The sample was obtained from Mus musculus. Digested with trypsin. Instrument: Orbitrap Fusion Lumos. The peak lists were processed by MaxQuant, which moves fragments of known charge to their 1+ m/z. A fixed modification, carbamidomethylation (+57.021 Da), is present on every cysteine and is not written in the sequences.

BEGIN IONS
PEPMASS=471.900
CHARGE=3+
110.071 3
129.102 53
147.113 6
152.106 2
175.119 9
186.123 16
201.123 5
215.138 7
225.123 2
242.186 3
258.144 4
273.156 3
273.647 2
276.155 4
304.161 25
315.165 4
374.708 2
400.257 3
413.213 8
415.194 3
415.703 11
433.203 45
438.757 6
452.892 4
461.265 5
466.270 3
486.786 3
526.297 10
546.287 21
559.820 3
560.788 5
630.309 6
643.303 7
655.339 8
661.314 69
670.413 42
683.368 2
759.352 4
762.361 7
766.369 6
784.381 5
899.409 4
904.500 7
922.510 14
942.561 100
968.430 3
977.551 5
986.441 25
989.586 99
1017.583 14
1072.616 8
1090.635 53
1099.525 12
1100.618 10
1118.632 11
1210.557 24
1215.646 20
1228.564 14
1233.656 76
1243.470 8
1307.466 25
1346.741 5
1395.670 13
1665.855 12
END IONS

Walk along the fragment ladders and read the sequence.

Precursor record: m/z 471.900 | charge 3+ | neutral mass 1412.678 Da.

y series from the C-terminal end, starting value H2O + H+ (19.018):
y1 147.113: +128.095 = K
y2 276.155: +129.042 = E
y3 413.213: +137.058 = H
y4 526.297: +113.084 = L/I
y5 655.339: +129.042 = E
y6 784.381: +129.042 = E
y7 899.409: +115.028 = D
y8 986.441: +87.032 = S
y9 1099.525: +113.084 = L/I
y10 1228.564: +129.039 = E
Delta (MH+ - last y): 185.12 = a gap that could be G + K

b series, N-terminal end first, starting from the mass of a proton (1.007):
b2 186.123: +185.116 = a gap that could be G + K
b3 315.165: +129.042 = E
b ion 630.309: +315.144 = a stretch of undetermined residues
b ion 759.352: +129.043 = E

Sequence with mass gaps: {185.116}ELSDEELHEK. L = Leu or Ile.

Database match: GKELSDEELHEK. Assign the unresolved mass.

- GK: calculated 185.116, observed 185.116
The whole peptide comes to 1412.678 Da, against 1412.678 measured.

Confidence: very high, 99%
Ions assigned: 129.102 y1-H2O, 986.441 y8, 1210.557 y10-H2O, 186.123 b2, 1228.564 y10, 1099.525 y9, 526.297 y4, 413.213 y3, 655.339 y5, 630.309 b6, 766.369 y6-H2O, 147.113 y1, 784.381 y6, 315.165 b3, 899.409 y7, 276.155 y2, 759.352 b7, 258.144 b5++, 452.892 y11+++, 110.071 H immonium, 968.430 y8-H2O